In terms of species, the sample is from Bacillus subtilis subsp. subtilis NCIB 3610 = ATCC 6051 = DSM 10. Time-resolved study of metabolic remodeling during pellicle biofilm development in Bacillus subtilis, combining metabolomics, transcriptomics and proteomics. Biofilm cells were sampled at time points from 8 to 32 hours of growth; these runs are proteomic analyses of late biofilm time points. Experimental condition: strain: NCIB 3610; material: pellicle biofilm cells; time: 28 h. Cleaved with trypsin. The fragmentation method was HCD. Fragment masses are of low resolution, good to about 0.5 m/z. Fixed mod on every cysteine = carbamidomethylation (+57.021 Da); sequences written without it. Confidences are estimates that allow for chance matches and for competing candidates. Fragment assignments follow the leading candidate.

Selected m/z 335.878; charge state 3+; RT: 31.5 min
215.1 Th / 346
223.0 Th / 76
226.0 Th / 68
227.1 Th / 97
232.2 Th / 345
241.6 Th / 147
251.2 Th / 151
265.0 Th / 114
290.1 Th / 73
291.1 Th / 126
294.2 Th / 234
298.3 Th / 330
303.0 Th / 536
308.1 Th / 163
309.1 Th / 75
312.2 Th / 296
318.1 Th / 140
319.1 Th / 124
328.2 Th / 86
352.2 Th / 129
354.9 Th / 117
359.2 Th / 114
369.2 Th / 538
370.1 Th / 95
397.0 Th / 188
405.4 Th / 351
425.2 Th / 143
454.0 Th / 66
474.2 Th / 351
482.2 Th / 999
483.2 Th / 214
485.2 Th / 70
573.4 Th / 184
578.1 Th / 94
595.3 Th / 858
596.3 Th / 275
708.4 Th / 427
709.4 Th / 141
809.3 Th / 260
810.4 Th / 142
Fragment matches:
y2 +GR 232.2
y3 +H 369.2
y4 +L 482.2
y4(2+) 241.6
y5 +I 595.3
y5(2+) 298.3
y6 +L 708.4
y6(2+) 354.9
y7 +T 809.3
y7(2+) 405.4
y8(2+) +P 454.0
y8(3+) 303.0
y2-NH3 215.1
y3 iso1 370.1
y4 iso1 483.2
y5 iso1 596.3
y6 iso1 709.4
y7 iso1 810.4
Candidates, best first: {"VPTLILHGR": "almost certain"}
Mods: none | Monoisotopic mass: 1004.6131 Da | Share of listed intensity explained: 67% | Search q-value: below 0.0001 | Source protein: AB hydrolase superfamily protein YisY (yisY, O06734) | Protein's organism: Bacillus subtilis | Order not fixed by the main ion series: G8-R9